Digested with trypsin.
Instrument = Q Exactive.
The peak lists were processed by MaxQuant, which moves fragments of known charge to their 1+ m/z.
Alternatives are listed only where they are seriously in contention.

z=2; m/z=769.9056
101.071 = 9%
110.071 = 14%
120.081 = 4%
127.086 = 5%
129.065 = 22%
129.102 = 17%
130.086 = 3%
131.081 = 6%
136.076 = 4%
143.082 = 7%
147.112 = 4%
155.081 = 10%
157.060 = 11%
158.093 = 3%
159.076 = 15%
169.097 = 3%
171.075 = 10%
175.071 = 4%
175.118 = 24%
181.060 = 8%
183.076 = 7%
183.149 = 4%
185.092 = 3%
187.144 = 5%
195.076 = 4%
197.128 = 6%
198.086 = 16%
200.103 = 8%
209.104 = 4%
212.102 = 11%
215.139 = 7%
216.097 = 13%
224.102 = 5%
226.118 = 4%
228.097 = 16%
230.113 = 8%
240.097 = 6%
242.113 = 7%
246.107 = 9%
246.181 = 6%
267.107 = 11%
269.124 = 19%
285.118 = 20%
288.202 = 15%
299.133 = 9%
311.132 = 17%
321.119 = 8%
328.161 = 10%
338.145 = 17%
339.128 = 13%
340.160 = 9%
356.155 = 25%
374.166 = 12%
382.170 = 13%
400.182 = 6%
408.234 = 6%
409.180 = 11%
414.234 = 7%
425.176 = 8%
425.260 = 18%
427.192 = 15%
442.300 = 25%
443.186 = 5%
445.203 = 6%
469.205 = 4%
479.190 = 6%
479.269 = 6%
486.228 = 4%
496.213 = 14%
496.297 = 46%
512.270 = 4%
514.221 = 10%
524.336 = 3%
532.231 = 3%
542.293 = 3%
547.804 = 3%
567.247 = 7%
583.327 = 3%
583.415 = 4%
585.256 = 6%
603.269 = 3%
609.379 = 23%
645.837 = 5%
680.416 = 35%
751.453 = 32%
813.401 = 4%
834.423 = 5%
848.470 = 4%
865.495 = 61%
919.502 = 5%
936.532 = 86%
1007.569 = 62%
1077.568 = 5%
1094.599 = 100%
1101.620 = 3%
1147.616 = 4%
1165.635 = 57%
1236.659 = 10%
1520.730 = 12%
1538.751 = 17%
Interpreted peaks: 175.118 y1 +R, 288.202 y2 +I, 425.260 y3 +H, 496.297 y4 +A, 609.379 y5 +I, 680.416 y6 +A, 751.453 y7 +A, 865.495 y8 +N, 936.532 y9 +A, 1007.569 y10 +A, 1094.599 y11 +S, 547.804 y11++, 1165.635 y12 +A, 583.327 y12++, 129.065 b2 +GA, 216.097 b3 +S, 374.166 b5 +SA, 445.203 b6 +A, 532.231 b7 +S, 603.269 b8 +A, 158.093 y1-NH3, 408.234 y3-NH3, 479.269 y4-NH3, 848.470 y8-NH3, 919.502 y9-NH3, 1077.568 y11-NH3, 198.086 b3-H2O, 285.118 b4-H2O, 356.155 b5-H2O, 427.192 b6-H2O, 514.221 b7-H2O, 585.256 b8-H2O, 101.071 a2, 131.081 AS-CO internal, 143.082 AA internal, 157.060 SS-H2O internal, 159.076 AS internal, 175.071 SS internal, 209.104 AH internal, 212.102 SAA-H2O internal, 228.097 ASS-H2O internal, 230.113 SAA internal, 246.107 ASS internal, 328.161 AANA internal, 110.071 imm H
Candidate: GASSAASAANAAIAHIR [confident, 99%]
Mods: none; Precursor mass error: +0.4 ppm; Intensity explained: 67%; Backbone bonds with an ion: 14 of 16; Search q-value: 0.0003; Order not fixed by the main ion series: G1-A2, S4-A5